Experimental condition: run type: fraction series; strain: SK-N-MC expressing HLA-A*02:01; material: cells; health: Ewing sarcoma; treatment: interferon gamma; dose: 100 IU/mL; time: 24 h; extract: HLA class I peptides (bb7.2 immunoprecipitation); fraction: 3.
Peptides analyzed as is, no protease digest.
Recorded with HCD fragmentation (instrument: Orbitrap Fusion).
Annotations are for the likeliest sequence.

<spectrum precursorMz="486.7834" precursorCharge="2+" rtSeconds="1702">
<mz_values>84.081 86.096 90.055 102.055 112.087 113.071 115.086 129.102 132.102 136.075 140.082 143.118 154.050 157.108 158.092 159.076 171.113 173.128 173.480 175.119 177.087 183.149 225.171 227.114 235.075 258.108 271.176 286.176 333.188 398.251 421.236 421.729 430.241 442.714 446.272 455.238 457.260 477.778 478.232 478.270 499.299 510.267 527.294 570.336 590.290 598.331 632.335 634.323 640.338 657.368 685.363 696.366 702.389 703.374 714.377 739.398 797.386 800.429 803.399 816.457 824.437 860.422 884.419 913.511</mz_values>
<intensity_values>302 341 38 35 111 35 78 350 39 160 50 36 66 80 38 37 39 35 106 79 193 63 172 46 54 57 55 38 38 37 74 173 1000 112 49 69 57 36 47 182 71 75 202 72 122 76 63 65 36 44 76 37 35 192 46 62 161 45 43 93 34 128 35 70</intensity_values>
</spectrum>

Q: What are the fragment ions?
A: 132.102 is y1, 446.272 is y4, 632.335 is y6, 703.374 is y7, 816.457 is y8, 398.251 is b4, 527.294 is b5, 598.331 is b6, 685.363 is b7, 421.236 is b8++, 271.176 is y2-NH3, 510.267 is b5-NH3, 824.437 is b8-NH3, 499.299 is a5, 570.336 is a6, 657.368 is a7, 477.778 is prec-H2O++, 478.270 is prec-NH3++, 258.108 is int(AGE), 86.096 is Imm-L/I, 102.055 is Imm-E, 112.087 is Imm-R-NH3

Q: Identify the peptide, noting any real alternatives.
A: RIAGEASRL (0.99)
Probably co-isolated: SM(ox)AKSLYSA, 2+, precursor 487.24. Ions: 90.055 is y1, 177.087 is y2, 235.075 is b2, 634.323 is b6, 739.398 is y7, 797.386 is b7, 884.419 is b8